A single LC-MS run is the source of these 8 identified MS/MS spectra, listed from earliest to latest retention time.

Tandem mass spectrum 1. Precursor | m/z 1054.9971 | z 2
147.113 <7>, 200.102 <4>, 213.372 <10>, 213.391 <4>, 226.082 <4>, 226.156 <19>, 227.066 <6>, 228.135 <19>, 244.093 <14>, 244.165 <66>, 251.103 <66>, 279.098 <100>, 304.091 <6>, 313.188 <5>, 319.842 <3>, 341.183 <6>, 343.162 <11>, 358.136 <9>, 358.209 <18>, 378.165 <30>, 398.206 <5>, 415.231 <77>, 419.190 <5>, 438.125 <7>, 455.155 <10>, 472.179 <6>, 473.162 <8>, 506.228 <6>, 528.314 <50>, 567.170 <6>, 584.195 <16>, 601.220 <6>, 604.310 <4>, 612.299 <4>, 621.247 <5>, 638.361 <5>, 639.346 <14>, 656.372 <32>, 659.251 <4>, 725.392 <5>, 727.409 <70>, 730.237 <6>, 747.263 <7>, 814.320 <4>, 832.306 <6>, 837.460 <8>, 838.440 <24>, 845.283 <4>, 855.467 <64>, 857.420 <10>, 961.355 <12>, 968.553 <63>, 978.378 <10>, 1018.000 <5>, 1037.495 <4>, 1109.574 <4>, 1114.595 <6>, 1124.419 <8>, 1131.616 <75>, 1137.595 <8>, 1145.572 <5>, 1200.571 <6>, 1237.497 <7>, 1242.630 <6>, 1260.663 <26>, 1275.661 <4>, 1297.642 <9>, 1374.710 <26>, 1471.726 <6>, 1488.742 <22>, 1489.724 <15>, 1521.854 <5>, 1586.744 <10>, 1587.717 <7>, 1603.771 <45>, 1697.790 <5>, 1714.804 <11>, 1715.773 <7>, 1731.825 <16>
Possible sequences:
  DYVQDNNEYLQAQIGNPK [99%]
Modifications: none
Observed mass: 2107.980 Da
Fragment matches:
y1: 147.113
internal QA: 200.102
y2-18: 226.156
internal VQ: 228.135
internal QD: 244.093
y2: 244.165
a2: 251.103
b2: 279.098
internal LQA: 313.188
y3-17: 341.183
internal VQD: 343.162
internal QDN: 358.136
y3: 358.209
b3: 378.165
y4-17: 398.206
y4: 415.231
internal QDNN: 472.179
internal DNNE: 473.162
b4: 506.228
y5: 528.314
b5: 621.247
y6-17: 639.346
y6: 656.372
y7: 727.409
b7-17: 832.306
y8-17: 838.440
y8: 855.467
y15-18^2: 857.420
b8-17: 961.355
y9: 968.553
b8: 978.378
y10-17: 1114.595
b9-17: 1124.419
y10: 1131.616
b10-17: 1237.497
y11: 1260.663
y12: 1374.710
y13-17: 1471.726
y13: 1488.742
y14-17: 1586.744
y14: 1603.771
y15-17: 1714.804
y15: 1731.825

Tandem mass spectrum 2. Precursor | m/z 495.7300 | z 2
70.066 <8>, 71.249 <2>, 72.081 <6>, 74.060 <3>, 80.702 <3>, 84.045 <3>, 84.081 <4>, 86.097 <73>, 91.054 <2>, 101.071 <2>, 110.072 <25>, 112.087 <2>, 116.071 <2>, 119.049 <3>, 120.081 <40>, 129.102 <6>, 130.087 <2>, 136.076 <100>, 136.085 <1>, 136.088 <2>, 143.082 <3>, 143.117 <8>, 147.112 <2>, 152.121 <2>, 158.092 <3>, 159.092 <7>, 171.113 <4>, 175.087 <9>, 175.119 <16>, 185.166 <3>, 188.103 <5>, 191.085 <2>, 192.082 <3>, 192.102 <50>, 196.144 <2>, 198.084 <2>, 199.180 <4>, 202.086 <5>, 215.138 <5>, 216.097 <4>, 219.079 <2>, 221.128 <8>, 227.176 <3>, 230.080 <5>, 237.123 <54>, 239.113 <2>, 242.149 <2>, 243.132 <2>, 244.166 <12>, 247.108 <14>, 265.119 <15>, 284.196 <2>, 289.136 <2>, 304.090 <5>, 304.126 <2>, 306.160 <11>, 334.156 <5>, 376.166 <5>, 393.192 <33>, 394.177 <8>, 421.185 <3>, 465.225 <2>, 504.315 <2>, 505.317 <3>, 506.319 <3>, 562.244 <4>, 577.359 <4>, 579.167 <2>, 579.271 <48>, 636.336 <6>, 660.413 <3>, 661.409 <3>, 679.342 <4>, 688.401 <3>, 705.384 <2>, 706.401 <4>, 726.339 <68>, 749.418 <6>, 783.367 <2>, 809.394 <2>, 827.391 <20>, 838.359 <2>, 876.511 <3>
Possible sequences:
  YTFWSMR [99%]
Modifications: none
Observed mass: 989.445 Da
Fragment matches:
T immonium: 74.060
R-17 immonium: 112.087
F immonium: 120.081
Y immonium: 136.076
y1-17: 158.092
W immonium: 159.092
y1: 175.119
internal SM-28: 191.085
internal SM: 219.079
a2: 237.123
b2-18: 247.108
b2: 265.119
y2-17: 289.136
y2: 306.160
internal FW: 334.156
y3-17: 376.166
y3: 393.192
b3-18: 394.177
internal FWS: 421.185
y4-17: 562.244
y4: 579.271
y5: 726.339
y6: 827.391

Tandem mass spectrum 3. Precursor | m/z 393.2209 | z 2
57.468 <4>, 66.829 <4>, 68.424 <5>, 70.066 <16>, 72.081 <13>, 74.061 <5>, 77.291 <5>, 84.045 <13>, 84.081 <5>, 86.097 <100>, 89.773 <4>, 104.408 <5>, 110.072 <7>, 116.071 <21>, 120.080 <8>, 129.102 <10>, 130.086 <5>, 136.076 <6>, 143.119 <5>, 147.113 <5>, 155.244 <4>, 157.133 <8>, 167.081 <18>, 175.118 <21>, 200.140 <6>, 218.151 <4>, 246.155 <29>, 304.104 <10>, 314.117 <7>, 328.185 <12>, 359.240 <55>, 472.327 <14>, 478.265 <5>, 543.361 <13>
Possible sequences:
  [Gln->pyro-Glu]-QMALLAR [99%]
Modifications: cyclisation to pyroglutamate on the N-terminus
Observed mass: 784.427 Da
Fragment matches:
a1: 84.045
L/I immonium: 86.097
y1: 175.118
y2: 246.155
b3: 314.117
y3: 359.240
y4: 472.327
y5: 543.361

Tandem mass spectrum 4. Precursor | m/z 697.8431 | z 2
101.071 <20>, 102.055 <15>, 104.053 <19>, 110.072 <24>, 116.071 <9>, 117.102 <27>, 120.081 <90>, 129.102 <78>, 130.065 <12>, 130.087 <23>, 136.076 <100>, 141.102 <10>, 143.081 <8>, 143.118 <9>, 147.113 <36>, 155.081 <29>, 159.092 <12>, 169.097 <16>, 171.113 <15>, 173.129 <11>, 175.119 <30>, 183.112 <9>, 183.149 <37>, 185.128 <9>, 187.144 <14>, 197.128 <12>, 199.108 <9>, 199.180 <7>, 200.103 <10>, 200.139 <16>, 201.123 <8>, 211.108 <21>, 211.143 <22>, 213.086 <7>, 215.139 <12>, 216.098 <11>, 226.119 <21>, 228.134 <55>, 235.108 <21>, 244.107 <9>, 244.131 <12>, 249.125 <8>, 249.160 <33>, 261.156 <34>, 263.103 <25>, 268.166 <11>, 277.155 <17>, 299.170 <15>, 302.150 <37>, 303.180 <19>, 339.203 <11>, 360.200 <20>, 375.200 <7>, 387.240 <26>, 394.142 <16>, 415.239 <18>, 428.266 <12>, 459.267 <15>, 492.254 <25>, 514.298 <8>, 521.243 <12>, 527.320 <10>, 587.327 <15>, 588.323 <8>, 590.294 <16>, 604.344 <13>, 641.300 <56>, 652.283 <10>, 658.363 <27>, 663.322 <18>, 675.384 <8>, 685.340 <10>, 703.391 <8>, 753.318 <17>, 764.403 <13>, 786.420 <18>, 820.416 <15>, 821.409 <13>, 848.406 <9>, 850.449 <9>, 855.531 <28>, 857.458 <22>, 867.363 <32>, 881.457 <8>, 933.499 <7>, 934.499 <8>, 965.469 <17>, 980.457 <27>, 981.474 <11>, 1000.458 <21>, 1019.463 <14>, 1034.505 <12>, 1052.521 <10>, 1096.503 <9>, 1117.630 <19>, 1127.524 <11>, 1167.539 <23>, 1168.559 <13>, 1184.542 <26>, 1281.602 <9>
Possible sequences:
  LPGFINTMMENK [99%]
Modifications: none
Observed mass: 1393.672 Da
Fragment matches:
E immonium: 102.055
M immonium: 104.053
F immonium: 120.081
y1-18: 129.102
y1-17: 130.087
y1: 147.113
a2: 183.149
b2: 211.143
y2-17: 244.131
y2: 261.156
b3: 268.166
internal PGF: 302.150
internal FIN: 375.200
a4: 387.240
b4: 415.239
y4: 521.243
y11^2: 641.300
y5: 652.283
y6: 753.318
y7: 867.363
y8: 980.457
y9: 1127.524
y10-17: 1167.539
y10: 1184.542
y11: 1281.602

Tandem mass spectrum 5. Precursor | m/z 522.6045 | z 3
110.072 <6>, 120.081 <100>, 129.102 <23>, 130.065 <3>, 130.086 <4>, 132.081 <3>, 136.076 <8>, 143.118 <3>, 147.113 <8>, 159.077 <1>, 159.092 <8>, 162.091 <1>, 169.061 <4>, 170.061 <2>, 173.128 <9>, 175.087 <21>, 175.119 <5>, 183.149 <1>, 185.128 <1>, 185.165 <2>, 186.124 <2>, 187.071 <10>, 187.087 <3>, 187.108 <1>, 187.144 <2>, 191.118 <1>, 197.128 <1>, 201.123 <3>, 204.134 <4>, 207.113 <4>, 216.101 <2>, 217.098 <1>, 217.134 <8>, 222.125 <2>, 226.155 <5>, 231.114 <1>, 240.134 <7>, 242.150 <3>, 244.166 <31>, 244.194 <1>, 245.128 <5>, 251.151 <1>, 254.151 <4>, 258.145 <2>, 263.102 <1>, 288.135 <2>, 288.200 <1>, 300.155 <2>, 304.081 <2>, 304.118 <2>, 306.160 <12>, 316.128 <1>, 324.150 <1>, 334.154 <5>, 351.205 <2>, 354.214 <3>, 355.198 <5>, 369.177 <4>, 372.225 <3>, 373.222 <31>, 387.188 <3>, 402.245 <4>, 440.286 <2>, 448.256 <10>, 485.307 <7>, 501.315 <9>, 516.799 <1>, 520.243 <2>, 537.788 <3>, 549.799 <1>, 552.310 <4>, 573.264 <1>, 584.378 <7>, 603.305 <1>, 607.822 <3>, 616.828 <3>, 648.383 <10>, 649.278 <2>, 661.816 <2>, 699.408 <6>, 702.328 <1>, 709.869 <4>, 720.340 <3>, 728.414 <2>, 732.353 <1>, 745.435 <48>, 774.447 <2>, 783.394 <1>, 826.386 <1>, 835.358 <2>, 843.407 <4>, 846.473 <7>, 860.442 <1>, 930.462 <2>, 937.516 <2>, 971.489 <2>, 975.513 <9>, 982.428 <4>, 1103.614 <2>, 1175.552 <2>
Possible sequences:
  FWEKEFDVLQPK [99%]
Modifications: none
Observed mass: 1564.792 Da
Fragment matches:
F immonium: 120.081
y1-18: 129.102
y1-17: 130.086
y1: 147.113
W immonium: 159.092
y2-18: 226.155
internal EK-18: 240.134
internal LQ: 242.150
y2: 244.166
internal EK: 258.145
internal FD: 263.102
internal WE-28: 288.135
a2: 306.160
internal WE: 316.128
b2: 334.154
y3-18: 354.214
y3-17: 355.198
internal EKE-18: 369.177
y3: 372.225
internal EKE: 387.188
y4: 485.307
internal KEFD: 520.243
y9^2: 552.310
internal WEKE: 573.264
y5: 584.378
y10-18^2: 607.822
y10^2: 616.828
b10^2: 661.816
y6: 699.408
b5-18: 702.328
y11^2: 709.869
b5: 720.340
y7: 846.473
y8: 975.513
b7: 982.428
y9: 1103.614
Likely co-fragmented peptide: EGIPFVNLR (2+, m/z 522.80): y1 175.119, b2 187.071, b3 300.155, y3 402.245, y4 501.315, y5 648.383, y6 745.435

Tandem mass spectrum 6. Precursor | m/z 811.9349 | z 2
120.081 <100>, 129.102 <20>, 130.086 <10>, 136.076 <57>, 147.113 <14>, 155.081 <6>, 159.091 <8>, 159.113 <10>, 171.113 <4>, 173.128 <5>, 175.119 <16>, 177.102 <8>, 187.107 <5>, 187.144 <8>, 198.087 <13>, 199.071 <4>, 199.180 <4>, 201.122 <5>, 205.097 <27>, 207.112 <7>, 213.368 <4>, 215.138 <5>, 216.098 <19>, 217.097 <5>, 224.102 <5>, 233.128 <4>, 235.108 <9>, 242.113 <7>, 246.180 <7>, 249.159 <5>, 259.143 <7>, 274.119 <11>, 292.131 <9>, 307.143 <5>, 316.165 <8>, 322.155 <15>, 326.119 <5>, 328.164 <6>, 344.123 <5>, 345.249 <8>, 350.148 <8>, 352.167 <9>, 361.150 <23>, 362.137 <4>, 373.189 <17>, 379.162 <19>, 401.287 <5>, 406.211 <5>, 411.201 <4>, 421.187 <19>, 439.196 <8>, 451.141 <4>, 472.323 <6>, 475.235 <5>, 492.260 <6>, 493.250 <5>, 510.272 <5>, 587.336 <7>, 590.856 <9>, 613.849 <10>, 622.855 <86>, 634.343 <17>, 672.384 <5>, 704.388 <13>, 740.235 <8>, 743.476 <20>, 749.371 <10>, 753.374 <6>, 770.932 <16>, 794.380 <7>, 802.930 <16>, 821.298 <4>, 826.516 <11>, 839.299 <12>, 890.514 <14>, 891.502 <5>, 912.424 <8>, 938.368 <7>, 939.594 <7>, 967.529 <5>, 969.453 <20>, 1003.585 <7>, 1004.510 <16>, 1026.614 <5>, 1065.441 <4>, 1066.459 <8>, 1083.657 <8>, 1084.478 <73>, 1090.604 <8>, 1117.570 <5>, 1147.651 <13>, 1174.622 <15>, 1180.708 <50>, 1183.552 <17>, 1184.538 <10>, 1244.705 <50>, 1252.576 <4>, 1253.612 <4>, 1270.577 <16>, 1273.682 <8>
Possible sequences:
  QSYPGSLM[Oxidation]GTLALLR [99%]
Modifications: oxidation on M8
Observed mass: 1621.855 Da
Fragment matches:
Y immonium: 136.076
y1: 175.119
b2-18: 198.087
b2-17: 199.071
b2: 216.098
internal PGS-18: 224.102
internal PGS: 242.113
b3-18: 361.150
b3-17: 362.137
b3: 379.162
y3: 401.287
y4: 472.323
y12-64^2: 590.856
y12-18^2: 613.849
y12^2: 622.855
y13-64^2: 672.384
y13^2: 704.388
y7: 743.476
prec-18^2: 802.930
y8-64: 826.516
y8: 890.514
y9-64: 939.594
y11-64: 1083.657
y11: 1147.651
y12-64: 1180.708
y12: 1244.705

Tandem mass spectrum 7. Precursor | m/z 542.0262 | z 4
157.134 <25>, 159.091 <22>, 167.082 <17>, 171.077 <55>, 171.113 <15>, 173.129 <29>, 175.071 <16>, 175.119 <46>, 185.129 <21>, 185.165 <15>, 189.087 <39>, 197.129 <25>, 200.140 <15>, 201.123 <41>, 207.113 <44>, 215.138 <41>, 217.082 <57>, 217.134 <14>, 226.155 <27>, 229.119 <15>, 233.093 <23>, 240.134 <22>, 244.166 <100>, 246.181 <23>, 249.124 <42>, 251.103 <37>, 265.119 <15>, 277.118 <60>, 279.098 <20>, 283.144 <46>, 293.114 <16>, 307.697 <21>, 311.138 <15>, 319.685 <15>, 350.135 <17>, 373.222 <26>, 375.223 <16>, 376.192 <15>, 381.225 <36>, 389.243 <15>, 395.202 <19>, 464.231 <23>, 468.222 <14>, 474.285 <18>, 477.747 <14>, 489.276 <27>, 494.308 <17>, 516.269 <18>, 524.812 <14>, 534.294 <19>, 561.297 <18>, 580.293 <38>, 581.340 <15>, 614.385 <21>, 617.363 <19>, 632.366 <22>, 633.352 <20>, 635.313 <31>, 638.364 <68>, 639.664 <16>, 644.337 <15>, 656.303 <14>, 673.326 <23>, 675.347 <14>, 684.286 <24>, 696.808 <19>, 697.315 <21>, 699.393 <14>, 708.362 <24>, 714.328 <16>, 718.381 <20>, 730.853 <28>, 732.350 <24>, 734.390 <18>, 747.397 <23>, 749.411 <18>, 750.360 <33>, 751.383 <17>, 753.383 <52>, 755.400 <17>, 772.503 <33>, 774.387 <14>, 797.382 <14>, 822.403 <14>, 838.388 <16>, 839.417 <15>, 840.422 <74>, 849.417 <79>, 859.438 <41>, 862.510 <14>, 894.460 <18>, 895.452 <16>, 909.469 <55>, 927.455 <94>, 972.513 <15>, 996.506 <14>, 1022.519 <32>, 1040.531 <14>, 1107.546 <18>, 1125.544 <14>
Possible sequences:
  TDYEKLVFEISSDGSIHPK [99%]
Modifications: none
Observed mass: 2164.076 Da
Fragment matches:
a2: 189.087
b2: 217.082
y2-18: 226.155
y2: 244.166
y6^2: 319.685
y3: 381.225
internal GSIH: 395.202
y9^2: 464.231
y4: 494.308
internal YEKL: 534.294
y5: 581.340
y6: 638.364
y13^2: 708.362
b6-18: 732.350
b6: 750.360
y7: 753.383
y8-18: 822.403
y8: 840.422
y9: 927.455
b8: 996.506
y10-18: 1022.519
y10: 1040.531
b9-18: 1107.546
b9: 1125.544

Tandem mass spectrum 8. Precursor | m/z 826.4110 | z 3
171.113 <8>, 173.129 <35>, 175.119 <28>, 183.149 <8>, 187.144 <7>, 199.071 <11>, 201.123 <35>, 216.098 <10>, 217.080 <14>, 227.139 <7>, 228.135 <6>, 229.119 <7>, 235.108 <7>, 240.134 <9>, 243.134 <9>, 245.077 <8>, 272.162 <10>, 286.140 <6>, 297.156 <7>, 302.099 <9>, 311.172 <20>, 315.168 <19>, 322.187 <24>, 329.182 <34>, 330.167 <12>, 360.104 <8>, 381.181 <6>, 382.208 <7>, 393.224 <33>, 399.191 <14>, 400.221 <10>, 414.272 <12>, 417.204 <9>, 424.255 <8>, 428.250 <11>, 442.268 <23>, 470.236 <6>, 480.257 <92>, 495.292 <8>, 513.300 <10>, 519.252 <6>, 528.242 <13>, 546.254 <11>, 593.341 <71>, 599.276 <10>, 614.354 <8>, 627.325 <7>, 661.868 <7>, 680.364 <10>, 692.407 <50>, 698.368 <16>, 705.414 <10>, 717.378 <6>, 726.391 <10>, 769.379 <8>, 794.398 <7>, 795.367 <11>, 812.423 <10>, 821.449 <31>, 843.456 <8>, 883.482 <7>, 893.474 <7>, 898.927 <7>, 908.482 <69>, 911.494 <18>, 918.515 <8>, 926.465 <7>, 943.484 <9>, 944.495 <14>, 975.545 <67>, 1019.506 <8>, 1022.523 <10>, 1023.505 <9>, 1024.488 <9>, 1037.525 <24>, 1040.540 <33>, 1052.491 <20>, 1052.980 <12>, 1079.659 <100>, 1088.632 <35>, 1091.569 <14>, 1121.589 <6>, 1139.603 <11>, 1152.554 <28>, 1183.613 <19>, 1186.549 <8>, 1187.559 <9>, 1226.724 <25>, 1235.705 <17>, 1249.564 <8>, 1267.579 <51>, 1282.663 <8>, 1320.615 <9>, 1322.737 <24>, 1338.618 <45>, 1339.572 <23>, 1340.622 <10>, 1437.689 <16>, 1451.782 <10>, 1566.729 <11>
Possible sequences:
  SAIGIAGGAGGVEVADDESEVLSAFR [99%]
Modifications: none
Observed mass: 2476.211 Da
Fragment matches:
internal IG: 171.113
internal LS-28: 173.129
y1: 175.119
internal ES-18: 199.071
internal LS: 201.123
internal ES: 217.080
internal VE: 229.119
internal DE: 245.077
b3: 272.162
internal GVE: 286.140
internal ADD: 302.099
b4-18: 311.172
y2: 322.187
b4: 329.182
internal DDE: 360.104
y3: 393.224
a5: 414.272
b5-18: 424.255
b5: 442.268
y4: 480.257
b6-18: 495.292
b6: 513.300
y5: 593.341
y6: 692.407
b11: 812.423
y7: 821.449
y8: 908.482
b12: 911.494
y9-18: 1019.506
b13-18: 1022.523
y9: 1037.525
b13: 1040.540
b14-18: 1121.589
b14: 1139.603
y10: 1152.554
y11-18: 1249.564
y11: 1267.579
y12-18: 1320.615
y12: 1338.618
y13: 1437.689
y14: 1566.729

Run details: The origin of the sample is Maribacter sp. MAR_2009_72. Enzyme: trypsin. The fragmentation method was HCD, and the measurements were made on Q Exactive HF.